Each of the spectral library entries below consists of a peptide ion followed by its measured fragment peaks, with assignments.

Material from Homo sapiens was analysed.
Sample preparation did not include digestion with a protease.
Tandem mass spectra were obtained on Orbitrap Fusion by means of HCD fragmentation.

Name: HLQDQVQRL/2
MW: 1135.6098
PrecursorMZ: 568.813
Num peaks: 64
83.060 4
84.044 5 immonium Q-NH3
84.081 12
86.096 16 immonium L/I
93.045 3
98.497 3
101.071 6 immonium Q
110.071 100 immonium H
112.087 4 immonium R-NH3
129.102 11
136.076 29
138.066 7
143.118 4
173.129 3
173.484 8
178.134 14
183.113 3
192.102 3
201.124 3
206.129 2
223.155 51 a2
228.135 4 QV internal
235.092 8
237.123 3
244.093 7 QD internal
251.150 44 b2
265.119 6
271.176 3 y2-NH3
288.203 3 y2
334.177 5
344.171 3
355.126 3
361.198 9 b3-H2O
372.151 6 QDQ internal
380.146 4
398.157 4
399.236 3 y3-NH3
416.262 3 y3
435.224 3 y7-NH3(2+)
494.236 5 b4
503.266 5 b8(2+)
512.271 11
515.331 3 y4
530.305 10
540.326 8
550.253 8
551.297 3
559.808 5 precursor-H2O(2+)
560.302 5 precursor-NH3(2+)
598.594 3
601.723 2
622.295 3 b5
643.389 24 y5
645.336 4
691.688 4
692.019 4
721.363 2 b6
756.365 4
758.416 16 y6
773.389 12
868.464 5 y7-H2O
869.452 5 y7-NH3
886.474 87 y7
999.558 40 y8
How sure: 0.99

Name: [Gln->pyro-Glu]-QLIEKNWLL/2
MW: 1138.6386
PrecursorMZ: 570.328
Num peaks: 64
84.045 2 a1
84.081 7 immonium K-NH3
86.092 3
86.094 3
86.097 100 immonium L/I
89.060 2
99.496 2
102.055 2 immonium E
120.081 2
129.103 9
130.066 17
132.103 28 y1
136.076 2
159.093 19 immonium W
173.482 5
197.130 5 a2
198.129 2
208.109 2
215.140 2 IE-CO internal
225.125 2 b2
226.120 2
240.136 6 EK-H2O internal
243.135 4 IE internal
245.188 9 y2
258.147 2 EK internal
273.137 4 NW-CO internal
301.132 3 NW internal
310.215 5 a3
338.210 9 b3
372.191 3 EKN internal
401.230 2
412.202 2
414.217 2 NWL internal
425.731 4
429.228 3 KNW internal
434.244 18
439.236 3 b7-H2O(2+)
439.729 2 b7-NH3(2+)
448.241 18 b7(2+)
458.272 5 y7(2+)
467.254 4 b4
482.273 5
490.786 13
504.783 29 b8(2+)
514.317 2
530.276 2
541.246 4
542.311 3 KNWL internal
558.272 4 EKNW internal
561.326 4 precursor-H2O(2+)
595.351 5 b5
654.332 4
671.357 4
673.409 11 y5
691.382 5 b6-H2O
709.394 12 b6
784.443 2 y6-H2O
802.452 12 y6
867.478 6 a7
878.448 8 b7-NH3
879.501 2
895.474 56 b7
991.532 4 b8-NH3
1008.559 21 b8
How sure: 0.99

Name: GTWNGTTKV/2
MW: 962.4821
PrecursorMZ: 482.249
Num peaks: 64
84.044 7
84.081 23 immonium K-NH3
86.060 11
86.096 15
96.044 5
110.071 4
113.071 16
118.086 21 y1
129.066 3
129.102 76
130.065 10
131.081 28 a2
132.081 7
141.066 6 b2-H2O
143.118 8
158.092 4
159.076 27 b2
159.092 100 immonium W
170.060 14
171.113 4
173.129 4
173.482 7
185.092 3
187.087 11
212.139 5 TK-H2O internal
229.155 3 y2-NH3
230.150 20 TK internal
246.181 20 y2
255.109 5
260.140 4
284.103 9
301.130 9 WN internal
327.145 13 b3-H2O
347.229 9 y3
356.156 6
374.672 4
386.187 4
394.701 8 y7-NH3(2+)
403.214 27 y7(2+)
410.209 4
414.704 6 b8-H2O(2+)
415.199 4 b8-NH3(2+)
423.709 21 b8(2+)
442.718 4
448.229 3
448.277 5 y4
459.198 5 b4
459.246 3
464.238 3
464.731 5
473.243 35 precursor-H2O(2+)
505.298 24 y5
601.330 4 y6-H2O
602.316 6 y6-NH3
619.341 40 y6
688.340 4
700.305 6 b7-H2O
701.294 5 b7-NH3
718.316 4 b7
748.337 5
788.393 6 y7-NH3
795.436 6
805.419 47 y7
846.410 15 b8
How sure: 0.99

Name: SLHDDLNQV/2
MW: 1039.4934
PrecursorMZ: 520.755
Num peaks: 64
84.044 55 immonium Q-NH3
84.081 13
86.096 100 immonium L/I
87.055 35 immonium N
101.071 42 immonium Q
110.071 90 immonium H
118.086 46 y1
129.102 12
136.076 22
167.056 15
173.129 47 a2
177.087 15
183.113 27 b2-H2O
201.124 16 b2
226.083 8
228.135 35 y2-H2O
229.119 39 y2-NH3
232.129 20
246.145 24 y2
253.093 32 HD internal
263.103 10
280.130 15
299.062 41
301.060 41
320.172 14 b3-H2O
325.151 11
327.167 27
338.183 26 b3
346.975 9
350.110 12
368.121 48 HDD internal
375.675 10
380.667 16
389.673 12 b7-NH3(2+)
398.186 21 b7(2+)
406.699 23
417.036 12
445.191 9
453.210 30 b4
453.703 33 b8-NH3(2+)
462.215 97 b8(2+)
470.298 13
480.725 23
489.732 25
494.724 9
500.283 10
503.729 23
505.106 20
511.752 23 precursor-H2O(2+)
512.244 79 precursor-NH3(2+)
550.227 17 b5-H2O
568.237 72 b5
595.248 10
614.326 55
653.326 14 a6
681.321 56 b6
750.343 8
778.338 12 b7-NH3
782.450 13
790.377 8
795.363 62 b7
810.447 34
865.371 13
923.421 34 b8
How sure: 0.99

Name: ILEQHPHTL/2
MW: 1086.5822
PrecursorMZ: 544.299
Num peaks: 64
84.044 8 immonium E-H2O
84.081 23
86.096 100 immonium L/I
101.071 6 immonium Q
102.055 4 immonium E
110.071 24 immonium H
129.102 31
159.113 3
166.061 6
173.482 4
178.134 3
199.181 38 a2
205.118 4
207.124 6 HP-CO internal
215.139 5 y2-H2O
221.104 3 HT-H2O internal
227.176 15 b2
230.150 4
233.150 6 y2
235.119 45 HP internal
239.114 3 HT internal
243.134 4 LE internal
258.108 4 EQ internal
260.197 3
270.193 6
336.167 5 PHT internal
352.198 7 y3-H2O
354.168 6
370.209 7 y3
377.157 4 EQH-H2O internal
380.193 3
395.168 7 EQH internal
398.288 3
419.252 6
419.753 6
422.209 4 y7-H2O(2+)
427.764 12
431.215 4 y7(2+)
433.251 3
441.762 3
449.251 14 y4-H2O
467.262 25 y4
478.752 4 b8(2+)
485.278 3
487.756 11 y8(2+)
508.252 4 LEQH internal
535.296 11 precursor-H2O(2+)
586.310 8 y5-H2O
593.340 5 a5
604.321 5 y5
621.336 7 b5
641.373 4
714.368 5 y6-H2O
715.357 4 y6-NH3
726.415 3
732.379 5 y6
741.437 3
769.431 5
827.459 5
843.411 12 y7-H2O
856.458 3
861.421 24 y7
882.513 3
974.504 11 y8
How sure: 0.99